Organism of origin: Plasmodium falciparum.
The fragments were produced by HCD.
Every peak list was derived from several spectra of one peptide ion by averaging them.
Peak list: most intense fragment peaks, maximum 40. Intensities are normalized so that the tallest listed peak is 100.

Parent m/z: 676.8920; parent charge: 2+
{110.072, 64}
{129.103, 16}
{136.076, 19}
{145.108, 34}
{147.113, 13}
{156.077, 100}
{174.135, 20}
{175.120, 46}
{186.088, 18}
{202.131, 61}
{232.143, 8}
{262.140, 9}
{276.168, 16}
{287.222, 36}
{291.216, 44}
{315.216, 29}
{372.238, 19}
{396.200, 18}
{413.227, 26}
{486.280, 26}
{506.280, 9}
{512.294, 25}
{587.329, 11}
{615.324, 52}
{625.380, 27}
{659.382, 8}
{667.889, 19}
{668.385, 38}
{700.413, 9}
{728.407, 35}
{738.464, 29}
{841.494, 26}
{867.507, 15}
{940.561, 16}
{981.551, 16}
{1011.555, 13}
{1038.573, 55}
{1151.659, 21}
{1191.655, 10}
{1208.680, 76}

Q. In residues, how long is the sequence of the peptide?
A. 11 residues long.

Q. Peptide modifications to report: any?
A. Yes, record an iTRAQ 4-plex tag on the N-terminus.

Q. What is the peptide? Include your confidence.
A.
  (itraq4)-GIGNEIIVHTR, probability 99%

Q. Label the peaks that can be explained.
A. 110.072 = imm H, 202.131 = b1+, 1038.573 = y9+, 615.324 = b5+, 175.120 = y1+, 668.385 = parent-NH3++, 287.222 = a2+, 728.407 = b6+, 145.108 = whole tag, 315.216 = b2+, 738.464 = y6+, 625.380 = y5+, 486.280 = b4+, 841.494 = b7+, 413.227 = y3+, 512.294 = y4+, 1151.659 = y10+, 174.135 = a1+, 372.238 = b3+, 667.889 = parent-H2O++, 396.200 = y3-NH3+, 981.551 = y8+, 940.561 = b8+, 276.168 = y2+, 867.507 = y7+, 587.329 = a5+, 700.413 = a6+

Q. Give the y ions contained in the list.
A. y1, y2, y3, y4, y5, y6, y7, y8, y9 and y10.